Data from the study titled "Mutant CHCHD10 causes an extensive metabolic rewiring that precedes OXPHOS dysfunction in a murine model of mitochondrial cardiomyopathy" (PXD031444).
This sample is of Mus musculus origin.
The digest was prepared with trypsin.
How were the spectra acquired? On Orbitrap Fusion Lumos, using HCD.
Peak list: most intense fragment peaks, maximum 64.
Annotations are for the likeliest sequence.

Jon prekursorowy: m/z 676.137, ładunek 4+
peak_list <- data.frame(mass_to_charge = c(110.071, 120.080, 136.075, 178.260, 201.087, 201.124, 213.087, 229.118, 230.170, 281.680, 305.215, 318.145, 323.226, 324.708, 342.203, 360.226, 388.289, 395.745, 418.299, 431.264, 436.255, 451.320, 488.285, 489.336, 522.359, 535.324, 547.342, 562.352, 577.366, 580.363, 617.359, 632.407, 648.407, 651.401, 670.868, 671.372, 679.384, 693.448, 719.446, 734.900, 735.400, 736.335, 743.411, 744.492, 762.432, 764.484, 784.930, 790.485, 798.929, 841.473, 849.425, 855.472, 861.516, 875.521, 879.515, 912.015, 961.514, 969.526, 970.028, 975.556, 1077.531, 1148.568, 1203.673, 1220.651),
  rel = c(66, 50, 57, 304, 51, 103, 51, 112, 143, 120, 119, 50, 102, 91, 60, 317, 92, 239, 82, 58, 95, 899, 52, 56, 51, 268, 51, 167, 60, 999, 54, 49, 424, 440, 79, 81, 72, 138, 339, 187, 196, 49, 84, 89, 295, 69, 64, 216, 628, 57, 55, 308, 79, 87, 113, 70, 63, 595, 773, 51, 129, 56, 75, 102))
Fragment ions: 451.32 [y1]; 580.36 [y2]; 651.40 [y3]; 764.48 [y4]; 879.52 [y5]; 436.26 [b1]; 535.32 [b2]; 648.41 [b3]; 719.45 [b4]; 790.49 [b5]; 861.52 [b6]; 975.56 [b8]; 1203.67 [b10]; 670.87 [b11++]; 734.90 [b12++]; 798.93 [b13++]; 855.47 [b14++]; 912.02 [b15++]; 969.53 [b16++]; 562.35 [y2-H2O]; 488.29 [y6-NH3++]; 201.09 [internal AQ[+0.9840]]; 201.12 [internal VE-CO]; 229.12 [internal VE]; 342.20 [internal LLD]; 110.07 [H immonium]; 305.22 [tag ion]; 671.37 [b11++ 13C]; 735.40 [b12++ 13C]; 970.03 [b16++ 13C]
ID: [+304.2071]-MVLAAAGGVEHQQLLDLAQ[+0.9840]K[+304.2071]
Confidence: 99%
Elemental formula: C107[13C]14H203N27[15N]4O35S; Share of listed intensity explained: 69%; Backbone bonds with an ion: 17 of 19; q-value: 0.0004; Neutral mass: 2700.519 Da